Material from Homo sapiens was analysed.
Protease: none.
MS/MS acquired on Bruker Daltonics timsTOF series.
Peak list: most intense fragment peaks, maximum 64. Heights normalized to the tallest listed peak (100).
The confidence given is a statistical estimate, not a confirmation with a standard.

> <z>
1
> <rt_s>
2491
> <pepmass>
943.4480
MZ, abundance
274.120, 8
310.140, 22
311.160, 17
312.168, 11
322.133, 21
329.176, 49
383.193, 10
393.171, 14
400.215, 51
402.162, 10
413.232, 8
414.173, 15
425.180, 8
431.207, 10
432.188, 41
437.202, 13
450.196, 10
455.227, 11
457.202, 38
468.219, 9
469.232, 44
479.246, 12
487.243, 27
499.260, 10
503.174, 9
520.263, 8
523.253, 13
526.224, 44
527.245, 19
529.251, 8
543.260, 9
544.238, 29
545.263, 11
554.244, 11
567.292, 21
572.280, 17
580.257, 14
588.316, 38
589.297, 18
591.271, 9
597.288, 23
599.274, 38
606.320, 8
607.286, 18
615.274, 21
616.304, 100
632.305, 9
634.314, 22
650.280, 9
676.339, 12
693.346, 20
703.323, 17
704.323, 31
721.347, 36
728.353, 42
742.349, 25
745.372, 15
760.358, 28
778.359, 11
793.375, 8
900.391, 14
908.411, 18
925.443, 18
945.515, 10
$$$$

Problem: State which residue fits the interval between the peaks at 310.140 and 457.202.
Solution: The interval measures 147.062 and matches phenylalanine (F), residue mass 147.068.

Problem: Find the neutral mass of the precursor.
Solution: The expression (m/z − 1.00728) × 1 evaluates to 942.441 Da.

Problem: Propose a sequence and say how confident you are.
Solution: NTIASFSGF
Assignment confidence: very high, 99%

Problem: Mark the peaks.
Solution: y3 (310.140), int. SFS (322.133), b3 (329.176), b4-NH3 (383.193), int. ASFS (393.171), b4 (400.215), y4 (457.202), b5-H2O (469.232), b5 (487.243), y5-H2O (526.224), y5 (544.238), a6 (606.320), y6 (615.274), b6-H2O (616.304), b6 (634.314), a7 (693.346), b7-H2O (703.323), b7-NH3 (704.323), b7 (721.347), y7 (728.353), b8-H2O (760.358), b8 (778.359), precursor-H2O (925.443)

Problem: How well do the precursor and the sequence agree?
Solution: Calc. m/z 943.4520, error -4.2 ppm.

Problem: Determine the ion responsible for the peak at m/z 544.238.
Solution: At m/z 544.238: y5, corresponding to the last 5 residues (SFSGF), charge 1+.

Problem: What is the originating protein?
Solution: Transmembrane protein 200A (TMEM200A, Q86VY9), residues 208 to 216.